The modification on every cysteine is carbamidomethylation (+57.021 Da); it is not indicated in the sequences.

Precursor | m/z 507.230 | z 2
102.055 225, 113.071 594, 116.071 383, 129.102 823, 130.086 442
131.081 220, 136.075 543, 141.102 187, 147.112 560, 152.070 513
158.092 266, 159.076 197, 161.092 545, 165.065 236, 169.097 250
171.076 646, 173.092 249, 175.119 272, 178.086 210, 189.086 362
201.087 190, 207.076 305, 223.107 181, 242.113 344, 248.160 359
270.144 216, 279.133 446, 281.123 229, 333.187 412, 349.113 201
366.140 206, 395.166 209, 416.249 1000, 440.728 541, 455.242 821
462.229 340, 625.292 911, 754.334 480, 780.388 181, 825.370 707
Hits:
* TSAEYETGR (very high, 99%)
PTMs: none; Monoisotopic mass: 1012.4462 Da; Share of listed intensity explained: 39%; Measured neutral mass: 1012.445 Da
Fragment ions: immonium E = 102.055, immonium Y = 136.075, y1-NH3 = 158.092, a2 = 161.092, b2-H2O = 171.076, y1 = 175.119, b2 = 189.086, y4-NH3^2+ = 223.107, b3-H2O = 242.113, y3 = 333.187, y4 = 462.229, y5 = 625.292, y6 = 754.334, y7 = 825.370

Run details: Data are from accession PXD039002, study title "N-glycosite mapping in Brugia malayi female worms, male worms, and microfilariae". Source organism: Brugia malayi. Recorded for this sample: material: microfilariae; time: microfilariae; treatment: PNGase F deglycosylation in 18O water; extract: total tryptic peptides (no enrichment). The peptides result from digestion with trypsin. The peptide ions were fragmented by HCD; the mass spectrometer was Q Exactive.